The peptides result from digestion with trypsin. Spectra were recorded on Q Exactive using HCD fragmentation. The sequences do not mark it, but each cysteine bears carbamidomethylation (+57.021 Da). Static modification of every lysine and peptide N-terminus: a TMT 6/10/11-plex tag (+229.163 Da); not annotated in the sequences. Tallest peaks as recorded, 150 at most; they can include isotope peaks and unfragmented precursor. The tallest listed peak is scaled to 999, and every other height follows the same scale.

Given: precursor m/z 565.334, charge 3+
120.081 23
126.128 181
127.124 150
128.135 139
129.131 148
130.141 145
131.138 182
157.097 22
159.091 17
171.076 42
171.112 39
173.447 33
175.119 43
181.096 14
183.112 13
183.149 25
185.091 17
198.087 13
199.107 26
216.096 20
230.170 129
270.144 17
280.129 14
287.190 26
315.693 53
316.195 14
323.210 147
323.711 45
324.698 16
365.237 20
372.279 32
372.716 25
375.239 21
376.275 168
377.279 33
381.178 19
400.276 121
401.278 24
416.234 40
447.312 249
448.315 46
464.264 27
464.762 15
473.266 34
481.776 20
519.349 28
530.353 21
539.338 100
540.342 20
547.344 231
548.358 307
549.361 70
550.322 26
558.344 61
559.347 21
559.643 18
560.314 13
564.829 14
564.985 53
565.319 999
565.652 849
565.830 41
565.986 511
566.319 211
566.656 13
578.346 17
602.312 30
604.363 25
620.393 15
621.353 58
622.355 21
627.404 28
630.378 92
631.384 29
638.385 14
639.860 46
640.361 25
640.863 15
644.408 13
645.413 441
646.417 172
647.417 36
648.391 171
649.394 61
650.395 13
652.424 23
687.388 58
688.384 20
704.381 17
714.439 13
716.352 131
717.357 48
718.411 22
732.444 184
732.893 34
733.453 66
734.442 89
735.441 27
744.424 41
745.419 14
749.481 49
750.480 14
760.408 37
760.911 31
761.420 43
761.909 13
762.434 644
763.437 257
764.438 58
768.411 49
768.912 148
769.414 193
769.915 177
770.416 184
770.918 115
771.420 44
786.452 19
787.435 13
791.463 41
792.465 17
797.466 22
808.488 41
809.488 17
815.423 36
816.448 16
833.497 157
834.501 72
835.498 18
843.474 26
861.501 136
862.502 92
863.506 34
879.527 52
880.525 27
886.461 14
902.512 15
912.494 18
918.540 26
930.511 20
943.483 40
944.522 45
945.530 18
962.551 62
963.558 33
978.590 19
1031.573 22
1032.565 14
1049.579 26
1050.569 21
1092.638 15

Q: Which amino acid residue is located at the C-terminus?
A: Lysine (K).

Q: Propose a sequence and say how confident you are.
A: GIFTNVTSPTAK [0.99]

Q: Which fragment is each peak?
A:
120.081,imm(F)
126.128,reporter ion
127.124,reporter ion
128.135,reporter ion
129.131,reporter ion
130.141,reporter ion
131.138,reporter ion
157.097,internal SP-CO
171.112,internal PT-CO
181.096,internal PT-H2O
185.091,internal SP
198.087,internal TN-H2O
199.107,internal PT
216.096,internal TN
230.170,tag ion
270.144,internal PTA
287.190,b1
323.210,y4^2+
323.711,y4^2+ M+1
372.279,a2
376.275,y1
377.279,y1 M+1
400.276,b2
401.278,b2 M+1
447.312,y2
448.315,y2 M+1
519.349,a3
530.353,y3-H2O
547.344,b3
548.358,y3
549.361,y3 M+1
620.393,a4
627.404,y4-H2O
630.378,b4-H2O
631.384,b4-H2O M+1
645.413,y4
646.417,y4 M+1
647.417,y4 M+2
648.391,b4
649.394,b4 M+1
650.395,b4 M+2
714.439,y5-H2O
732.444,y5
733.453,y5 M+1
734.442,a5
735.441,a5 M+1
744.424,b5-H2O
762.434,b5
763.437,b5 M+1
764.438,b5 M+2
833.497,y6
834.501,y6 M+1
835.498,y6 M+2
861.501,b6
862.502,b6 M+1
863.506,b6 M+2
962.551,b7
963.558,b7 M+1
1031.573,b8-H2O
1049.579,b8